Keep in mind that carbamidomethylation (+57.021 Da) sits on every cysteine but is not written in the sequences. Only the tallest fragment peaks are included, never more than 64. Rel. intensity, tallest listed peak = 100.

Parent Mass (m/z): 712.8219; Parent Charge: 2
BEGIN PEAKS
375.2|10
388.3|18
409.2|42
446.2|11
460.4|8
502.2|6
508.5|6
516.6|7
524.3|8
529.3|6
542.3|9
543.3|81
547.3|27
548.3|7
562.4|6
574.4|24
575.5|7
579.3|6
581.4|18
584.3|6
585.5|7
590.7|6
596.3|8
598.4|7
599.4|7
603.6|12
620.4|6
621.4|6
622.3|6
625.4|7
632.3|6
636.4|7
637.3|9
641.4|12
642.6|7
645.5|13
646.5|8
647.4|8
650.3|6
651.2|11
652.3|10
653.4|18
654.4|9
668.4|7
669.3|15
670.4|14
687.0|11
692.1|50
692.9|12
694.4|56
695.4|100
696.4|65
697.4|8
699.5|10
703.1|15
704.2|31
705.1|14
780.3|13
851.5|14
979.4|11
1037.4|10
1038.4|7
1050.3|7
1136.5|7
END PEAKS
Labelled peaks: 704.2 is precursor-H2O^2, 574.4 is y4, 388.3 is y3, 851.5 is b9, 645.5 is y5, 780.3 is b8, 446.2 is b5, 979.4 is y8, 1037.4 is b10, 375.2 is b4, 575.5 is y4 isotope, 1038.4 is b10 isotope, 1136.5 is b11
Match: [Formyl]-GM[Oxidation]AAAGNYAWVNR
Confidence in the match: tentative
Other contenders: nothing close
Precursor neutral mass: 1423.629 Da

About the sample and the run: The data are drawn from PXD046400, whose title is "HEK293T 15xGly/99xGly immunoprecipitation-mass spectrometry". The material is from Homo sapiens. Proteins were proteolysed with trypsin. MS2 spectra: CID, acquired on LTQ Orbitrap Elite. Fragment m/z values are accurate only to about 0.5.